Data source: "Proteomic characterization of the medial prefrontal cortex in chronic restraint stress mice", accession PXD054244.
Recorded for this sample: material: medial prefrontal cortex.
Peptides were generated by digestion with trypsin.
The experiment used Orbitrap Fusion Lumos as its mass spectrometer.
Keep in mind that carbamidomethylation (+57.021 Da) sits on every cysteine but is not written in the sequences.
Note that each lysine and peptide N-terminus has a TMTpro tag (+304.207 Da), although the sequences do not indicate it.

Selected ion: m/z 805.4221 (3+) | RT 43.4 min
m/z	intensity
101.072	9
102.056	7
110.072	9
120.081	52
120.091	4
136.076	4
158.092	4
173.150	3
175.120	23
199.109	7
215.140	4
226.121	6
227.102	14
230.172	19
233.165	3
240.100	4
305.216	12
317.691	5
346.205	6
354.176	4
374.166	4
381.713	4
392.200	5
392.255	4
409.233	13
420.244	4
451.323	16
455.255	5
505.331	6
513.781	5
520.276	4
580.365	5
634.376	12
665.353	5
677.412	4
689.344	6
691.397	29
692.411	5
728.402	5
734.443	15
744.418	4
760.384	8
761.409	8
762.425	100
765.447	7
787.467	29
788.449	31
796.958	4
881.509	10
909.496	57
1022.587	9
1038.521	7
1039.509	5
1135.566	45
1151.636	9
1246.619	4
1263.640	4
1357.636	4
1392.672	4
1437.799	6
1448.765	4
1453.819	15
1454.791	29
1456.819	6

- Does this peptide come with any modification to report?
  Nope.

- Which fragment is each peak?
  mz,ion
175.120,y1 +R
409.233,y3 +PH
665.353,y5 +QQ
1038.521,y8 +EFP
1135.566,y9 +P
1263.640,y10 +Q
1392.672,y11 +E
505.331,b2 +SL
634.376,b3 +E
691.397,b4 +G
762.425,b5 +A
909.496,b6 +F
1022.587,b7 +L
1151.636,b8 +E
158.092,y1-NH3
392.200,y3-NH3
1246.619,y10-NH3
744.418,b5-H2O
734.443,a5
881.509,a6
199.109,internal-PE-CO
226.121,internal-QP
227.102,internal-PE
354.176,internal-PQQ
101.072,Imm-Q
102.056,Imm-E
110.072,Imm-H
120.081,Imm-F
305.216,tag ion

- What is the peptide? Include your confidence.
  SLEGAFLEQPEFPQQPHR - firm

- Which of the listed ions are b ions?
  b2, b3, b4, b5, b6, b7 and b8.